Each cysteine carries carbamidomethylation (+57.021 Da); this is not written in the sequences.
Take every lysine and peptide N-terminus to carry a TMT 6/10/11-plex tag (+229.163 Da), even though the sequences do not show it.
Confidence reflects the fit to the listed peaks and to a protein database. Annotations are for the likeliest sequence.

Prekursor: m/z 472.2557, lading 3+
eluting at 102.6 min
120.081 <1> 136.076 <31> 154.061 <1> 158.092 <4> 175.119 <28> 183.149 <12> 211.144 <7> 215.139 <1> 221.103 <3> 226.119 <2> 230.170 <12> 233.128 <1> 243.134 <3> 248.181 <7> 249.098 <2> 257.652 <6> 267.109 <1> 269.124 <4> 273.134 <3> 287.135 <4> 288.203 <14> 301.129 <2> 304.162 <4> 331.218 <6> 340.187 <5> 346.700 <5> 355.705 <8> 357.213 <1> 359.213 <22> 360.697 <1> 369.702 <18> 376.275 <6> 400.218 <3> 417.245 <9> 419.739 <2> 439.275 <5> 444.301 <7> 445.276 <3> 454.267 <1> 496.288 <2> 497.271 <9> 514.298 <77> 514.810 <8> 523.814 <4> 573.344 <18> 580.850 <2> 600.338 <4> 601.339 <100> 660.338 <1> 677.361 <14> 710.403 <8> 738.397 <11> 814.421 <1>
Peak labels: y1 +R (175.12), y2 +E (304.16), y3 +L (417.25), y4 +P (514.30), y4++ (257.65), y5 +Y (677.36), y6 +H (814.42), b1 +E (359.21), b3 +LE (601.34), b4 +H (738.40), b4++ (369.70), y1-NH3 (158.09), y2-NH3 (287.14), y3-NH3 (400.22), y4-H2O (496.29), y4-NH3 (497.27), y5-NH3 (660.34), b4-H2O++ (360.70), a1 (331.22), a2 (444.30), a3 (573.34), a4 (710.40), int PL-CO (183.15), int PL (211.14), int LE-CO (215.14), int LE (243.13), int EH-H2O (249.10), int EH (267.11), int HY-CO (273.13), int HY (301.13), int PLE (340.19), imm Y (136.08), whole tag (230.17)
Putative peptide: ELEHYPLER
Conf.: 99%
Competing matches: none found
Chemical formula: C61[13C]4H100N15[15N]O19
Precursor error: -0.2 ppm
Intensity explained: 84%
Bonds covered: 7 of 8
Organism: Homo sapiens
Order not shown by the fragments: L2-E3

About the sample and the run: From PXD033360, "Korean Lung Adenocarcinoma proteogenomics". Sampled organism(s): Homo sapiens. Sample details: material: lung tissue; clinical group: never-smoker lung adenocarcinoma without EGFR or ALK alteration; extract: tryptic peptides, high-pH reversed-phase fraction, global proteome; fraction: 10. Protein cleavage by trypsin. The instrument in this experiment was Q Exactive; ions were fragmented by HCD.